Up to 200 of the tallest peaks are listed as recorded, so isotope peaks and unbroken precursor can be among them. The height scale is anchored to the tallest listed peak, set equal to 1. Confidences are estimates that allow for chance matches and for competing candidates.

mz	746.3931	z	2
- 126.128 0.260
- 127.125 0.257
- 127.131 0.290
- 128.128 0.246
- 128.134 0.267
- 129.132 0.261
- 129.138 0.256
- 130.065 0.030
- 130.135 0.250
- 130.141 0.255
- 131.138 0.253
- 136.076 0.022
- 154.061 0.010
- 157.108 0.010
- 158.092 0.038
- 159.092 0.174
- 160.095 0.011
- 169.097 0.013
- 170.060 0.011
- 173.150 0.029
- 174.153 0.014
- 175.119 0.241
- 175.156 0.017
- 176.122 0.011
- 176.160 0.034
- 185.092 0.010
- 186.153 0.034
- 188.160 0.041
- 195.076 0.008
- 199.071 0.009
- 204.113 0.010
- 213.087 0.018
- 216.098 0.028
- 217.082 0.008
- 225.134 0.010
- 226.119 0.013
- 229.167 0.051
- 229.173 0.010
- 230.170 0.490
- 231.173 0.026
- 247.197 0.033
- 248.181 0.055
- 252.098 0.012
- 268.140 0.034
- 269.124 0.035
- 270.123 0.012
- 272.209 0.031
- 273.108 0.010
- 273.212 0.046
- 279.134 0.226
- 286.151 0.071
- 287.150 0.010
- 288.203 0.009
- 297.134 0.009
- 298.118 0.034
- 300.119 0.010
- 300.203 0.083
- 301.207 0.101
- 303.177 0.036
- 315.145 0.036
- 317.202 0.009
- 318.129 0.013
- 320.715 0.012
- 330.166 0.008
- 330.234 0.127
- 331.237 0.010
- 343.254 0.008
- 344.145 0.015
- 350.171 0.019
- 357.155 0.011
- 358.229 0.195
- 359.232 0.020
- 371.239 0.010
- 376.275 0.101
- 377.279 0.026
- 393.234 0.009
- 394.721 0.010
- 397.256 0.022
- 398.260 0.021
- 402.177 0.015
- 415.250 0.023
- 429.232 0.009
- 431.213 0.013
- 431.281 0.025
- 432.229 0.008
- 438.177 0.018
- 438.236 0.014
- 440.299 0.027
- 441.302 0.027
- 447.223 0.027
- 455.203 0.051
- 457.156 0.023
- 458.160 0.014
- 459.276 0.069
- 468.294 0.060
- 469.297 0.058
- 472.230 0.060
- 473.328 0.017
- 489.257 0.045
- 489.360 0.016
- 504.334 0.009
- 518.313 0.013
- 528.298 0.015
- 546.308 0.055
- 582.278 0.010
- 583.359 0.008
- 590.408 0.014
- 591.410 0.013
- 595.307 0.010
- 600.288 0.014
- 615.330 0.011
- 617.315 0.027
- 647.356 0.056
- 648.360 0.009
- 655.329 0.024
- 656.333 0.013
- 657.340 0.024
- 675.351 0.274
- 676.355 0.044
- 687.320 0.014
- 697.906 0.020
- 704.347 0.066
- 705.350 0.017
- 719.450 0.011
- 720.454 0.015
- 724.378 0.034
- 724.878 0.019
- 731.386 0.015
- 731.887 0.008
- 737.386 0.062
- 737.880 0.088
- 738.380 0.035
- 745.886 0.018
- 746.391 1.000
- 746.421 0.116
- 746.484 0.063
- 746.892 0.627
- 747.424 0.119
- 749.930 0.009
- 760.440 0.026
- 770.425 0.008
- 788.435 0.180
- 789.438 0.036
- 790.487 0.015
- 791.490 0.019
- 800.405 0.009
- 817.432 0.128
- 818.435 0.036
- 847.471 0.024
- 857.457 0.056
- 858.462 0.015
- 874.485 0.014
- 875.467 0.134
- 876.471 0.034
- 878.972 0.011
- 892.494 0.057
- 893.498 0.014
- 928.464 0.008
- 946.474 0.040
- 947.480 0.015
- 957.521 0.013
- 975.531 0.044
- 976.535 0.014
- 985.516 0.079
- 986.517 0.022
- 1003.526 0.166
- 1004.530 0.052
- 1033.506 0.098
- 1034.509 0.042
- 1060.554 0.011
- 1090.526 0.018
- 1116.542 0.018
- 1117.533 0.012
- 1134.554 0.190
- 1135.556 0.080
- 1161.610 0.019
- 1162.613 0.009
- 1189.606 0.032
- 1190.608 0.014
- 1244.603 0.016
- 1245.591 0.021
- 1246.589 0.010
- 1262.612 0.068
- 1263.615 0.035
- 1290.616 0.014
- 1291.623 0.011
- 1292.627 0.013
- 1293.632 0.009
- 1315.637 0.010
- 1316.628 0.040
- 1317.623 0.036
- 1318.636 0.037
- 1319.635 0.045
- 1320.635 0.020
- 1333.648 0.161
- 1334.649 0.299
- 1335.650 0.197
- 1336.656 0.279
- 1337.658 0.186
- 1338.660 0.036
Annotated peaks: 175.12 y_1, 303.18 y_2, 489.26 y_3, 617.32 y_4, 704.35 y_5, 817.43 y_6, 946.47 y_7, 1033.51 y_8, 1134.55 y_9, 358.23 b_1, 459.28 b_2, 546.31 b_3, 675.35 b_4, 788.44 b_5, 875.47 b_6, 1003.53 b_7, 1189.61 b_8, 157.11 y_1-H2O, 158.09 y_1-NH3, 286.15 y_2-NH3, 472.23 y_3-NH3, 600.29 y_4-NH3, 687.32 y_5-NH3, 800.41 y_6-NH3, 928.46 y_7-H2O, 1116.54 y_9-H2O, 528.30 b_3-H2O, 657.34 b_4-H2O, 770.43 b_5-H2O, 857.46 b_6-H2O, 985.52 b_7-H2O, 330.23 a_1, 431.28 a_2, 518.31 a_3, 647.36 a_4, 760.44 a_5, 847.47 a_6, 975.53 a_7, 1161.61 a_8, 737.39 prec-H2O^2, 737.88 prec-NH3^2, 746.39 prec^2, 199.07 int SE-H2O, 216.10 int SQ, 217.08 int SE, 287.15 int QW-CO, 300.12 int TSE-H2O, 315.15 int QW, 318.13 int TSE, 330.17 int SEL, 402.18 int SQW, 431.21 int TSEL, 159.09 immonium W, 230.17 tag ion, 126.13 reporter, 127.13 reporter, 127.13 reporter, 128.13 reporter, 128.13 reporter, 129.13 reporter, 129.14 reporter, 130.14 reporter, 130.14 reporter, 131.14 reporter, 160.10 immonium W 13C, 176.12 y_1 13C, 231.17 tag ion 13C, 331.24 a_1 13C, 359.23 b_1 13C, 648.36 a_4 13C, 676.36 b_4 13C, 705.35 y_5 13C, 738.38 prec-NH3^2 13C, 746.89 prec^2 13C, 789.44 b_5 13C, 818.44 y_6 13C, 858.46 b_6-H2O 13C, 876.47 b_6 13C, 947.48 y_7 13C, 976.54 a_7 13C, 986.52 b_7-H2O 13C, 1004.53 b_7 13C, 1034.51 y_8 13C, 1135.56 y_9 13C, 1162.61 a_8 13C, 1190.61 b_8 13C
Hits:
  [+229.1629]-QTSELSQWQR, probability 99%
Elemental formula: C61[13C]4H103N18[15N]O21 | Error: +2.4 ppm | Share of listed intensity explained: 68% | Bonds covered: 9 of 9 | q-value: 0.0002 | Order not shown by the fragments: none

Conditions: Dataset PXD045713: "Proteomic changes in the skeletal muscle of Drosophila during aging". Source organism: Drosophila melanogaster. Sample details: run type: fraction series; strain: w1118; material: thorax (skeletal muscle), male; mixed conditions: age 1 week and 8 weeks; fraction: 11. Enzymatic digestion was performed using trypsin. The instrument in this experiment was Orbitrap Fusion; ions were fragmented by HCD.